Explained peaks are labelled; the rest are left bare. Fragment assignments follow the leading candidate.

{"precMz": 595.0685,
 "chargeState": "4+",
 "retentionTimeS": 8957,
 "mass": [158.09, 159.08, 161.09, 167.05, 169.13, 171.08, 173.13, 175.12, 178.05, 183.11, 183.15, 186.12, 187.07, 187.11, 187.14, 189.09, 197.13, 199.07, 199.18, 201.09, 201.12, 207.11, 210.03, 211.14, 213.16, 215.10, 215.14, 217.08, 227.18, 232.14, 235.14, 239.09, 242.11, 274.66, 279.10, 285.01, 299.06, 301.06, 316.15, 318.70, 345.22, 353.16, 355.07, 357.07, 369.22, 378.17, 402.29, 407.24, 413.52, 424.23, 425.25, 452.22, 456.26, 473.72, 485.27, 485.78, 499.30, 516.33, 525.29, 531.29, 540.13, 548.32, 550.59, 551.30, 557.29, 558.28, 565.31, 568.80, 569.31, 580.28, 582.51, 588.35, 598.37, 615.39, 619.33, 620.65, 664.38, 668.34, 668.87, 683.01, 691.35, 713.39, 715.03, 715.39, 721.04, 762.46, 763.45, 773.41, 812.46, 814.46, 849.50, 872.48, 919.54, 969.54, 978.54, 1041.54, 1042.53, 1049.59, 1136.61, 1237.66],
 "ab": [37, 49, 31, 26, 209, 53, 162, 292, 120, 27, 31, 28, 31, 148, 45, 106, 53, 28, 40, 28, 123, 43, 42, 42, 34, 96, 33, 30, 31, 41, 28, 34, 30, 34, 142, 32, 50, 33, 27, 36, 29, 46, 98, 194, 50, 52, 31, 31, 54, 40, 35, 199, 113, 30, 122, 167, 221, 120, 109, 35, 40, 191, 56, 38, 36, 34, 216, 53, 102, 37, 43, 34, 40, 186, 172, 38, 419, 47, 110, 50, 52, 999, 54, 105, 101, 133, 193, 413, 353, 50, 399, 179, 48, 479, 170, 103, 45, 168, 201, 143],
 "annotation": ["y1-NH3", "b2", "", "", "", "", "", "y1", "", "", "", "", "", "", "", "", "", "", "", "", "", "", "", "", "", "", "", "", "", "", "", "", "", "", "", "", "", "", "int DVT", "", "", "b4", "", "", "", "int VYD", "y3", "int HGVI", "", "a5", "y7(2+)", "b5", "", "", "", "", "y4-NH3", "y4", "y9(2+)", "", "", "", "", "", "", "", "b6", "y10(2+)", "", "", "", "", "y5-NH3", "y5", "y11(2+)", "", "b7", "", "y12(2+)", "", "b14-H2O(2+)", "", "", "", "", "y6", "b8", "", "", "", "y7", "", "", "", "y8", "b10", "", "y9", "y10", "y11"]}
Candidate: GTHGVIVVYDVTSAESFVNVKR
Certainty: 99%
Runners-up: nothing close
Modified residues: none
Chemical formula: C106H169N29O33
Precursor error: +0.5 ppm
Cleavages seen: 17 of 21
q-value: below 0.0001
Protein: Ras-related protein Rab-35 (Rab35, Q6PHN9)
Organism: Mus musculus

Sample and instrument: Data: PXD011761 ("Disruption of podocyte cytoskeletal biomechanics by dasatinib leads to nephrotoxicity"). The sample was taken from Mus musculus. The study asks how the kinase inhibitor dasatinib injures kidney podocytes and causes glomerular toxicity. Differentiated, conditionally immortalized mouse podocytes were treated for 1 h with 2 µM dasatinib or DMSO vehicle (3 replicates each). Tyrosine-phosphorylated proteins were enriched and quantified by label-free spectral counting. Experimental condition: strain: conditionally immortalized mouse podocyte line; material: differentiated podocytes (cultured cells); treatment: dasatinib; dose: 2 µM; time: 1 h treatment; extract: phosphotyrosine immunoprecipitation, in-gel trypsin digest. Proteins were cut into peptides with trypsin. MS instrument: Q Exactive.